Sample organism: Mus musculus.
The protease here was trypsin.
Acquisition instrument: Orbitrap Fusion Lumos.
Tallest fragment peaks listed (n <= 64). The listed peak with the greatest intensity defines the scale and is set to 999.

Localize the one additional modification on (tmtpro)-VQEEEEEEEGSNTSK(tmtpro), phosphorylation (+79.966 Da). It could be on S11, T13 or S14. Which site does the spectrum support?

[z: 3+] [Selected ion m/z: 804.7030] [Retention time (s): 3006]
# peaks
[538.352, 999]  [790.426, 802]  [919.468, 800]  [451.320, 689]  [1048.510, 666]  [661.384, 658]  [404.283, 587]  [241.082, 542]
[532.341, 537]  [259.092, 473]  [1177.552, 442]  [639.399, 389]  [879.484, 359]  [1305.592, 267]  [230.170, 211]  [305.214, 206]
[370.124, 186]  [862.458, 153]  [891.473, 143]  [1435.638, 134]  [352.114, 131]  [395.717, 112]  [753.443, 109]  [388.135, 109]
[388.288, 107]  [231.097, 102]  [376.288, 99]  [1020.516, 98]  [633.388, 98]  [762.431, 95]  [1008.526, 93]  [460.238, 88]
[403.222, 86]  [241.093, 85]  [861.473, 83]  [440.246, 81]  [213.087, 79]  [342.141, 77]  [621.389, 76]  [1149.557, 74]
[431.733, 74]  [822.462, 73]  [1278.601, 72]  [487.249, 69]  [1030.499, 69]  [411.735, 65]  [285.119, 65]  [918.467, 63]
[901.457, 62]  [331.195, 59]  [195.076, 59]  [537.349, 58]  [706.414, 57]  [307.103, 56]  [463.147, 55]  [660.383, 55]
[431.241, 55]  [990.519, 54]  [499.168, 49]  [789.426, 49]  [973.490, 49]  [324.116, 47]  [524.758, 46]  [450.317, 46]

The answer is S11, corresponding to (tmtpro)-VQEEEEEEEGS(ph)NTSK(tmtpro). S11, not T13, is consistent with y3 at 639.399 and y4 at 753.443. Checked against y2 at 538.352, y3 at 639.399 and y4 at 753.443: S11 fits, no fit for S14.

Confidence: near certain
Peaks accounted for: y2 = 538.35, b4 = 790.43, b5 = 919.47, y1 = 451.32, b6 = 1048.51, b3 = 661.38, b1 = 404.28, internal-EE-H2O = 241.08, b2 = 532.34, internal-EE = 259.09, b7 = 1177.55, y3 = 639.40, y6-H3PO4 = 879.48, intact tag = 305.21, internal-EEE-H2O = 370.12, a5 = 891.47, b9 = 1435.64, y4 = 753.44, internal-EEE = 388.14, internal-EE-CO = 231.10, a1 = 376.29, a6 = 1020.52, a3 = 633.39, a4 = 762.43, y7-H3PO4 = 1008.53, y6-H3PO4^2 = 440.25, y3-H2O = 621.39, a7 = 1149.56, y5-H3PO4 = 822.46, b6-H2O = 1030.50, y5-H3PO4^2 = 411.74, b5-H2O = 901.46